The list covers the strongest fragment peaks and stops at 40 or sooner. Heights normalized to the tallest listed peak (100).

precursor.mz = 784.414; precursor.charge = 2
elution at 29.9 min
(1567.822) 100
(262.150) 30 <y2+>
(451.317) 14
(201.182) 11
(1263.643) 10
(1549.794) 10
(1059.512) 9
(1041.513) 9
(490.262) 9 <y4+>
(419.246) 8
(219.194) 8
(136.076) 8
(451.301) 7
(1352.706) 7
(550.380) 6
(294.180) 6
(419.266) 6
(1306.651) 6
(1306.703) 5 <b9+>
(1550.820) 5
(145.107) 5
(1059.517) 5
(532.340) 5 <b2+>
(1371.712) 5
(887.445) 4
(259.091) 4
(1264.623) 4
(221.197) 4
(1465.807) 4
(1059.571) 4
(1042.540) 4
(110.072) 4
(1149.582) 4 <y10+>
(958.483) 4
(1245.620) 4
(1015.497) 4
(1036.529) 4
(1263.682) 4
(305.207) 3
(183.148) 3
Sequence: (+304.21)-NLNFGIDLDSR
How sure: 0.90
PTMs: an iTRAQ 8-plex tag on the N-terminus
Elemental formula: C61[13C]7H110N19[15N]O22
Bond coverage: 4 of 10
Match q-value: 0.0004
Measured neutral mass: 1566.813 Da
Order not shown by the fragments: N3-D7, L8-D9, S10-R11

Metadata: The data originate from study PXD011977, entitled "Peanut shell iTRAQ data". Taxonomy: Arachis hypogaea. Recorded for this sample: run type: fraction series; material: shell; extract: high-pH reversed-phase peptide fraction; itraq channels: mixed treatment conditions. The sample was digested using trypsin. Acquisition instrument: TripleTOF 5600.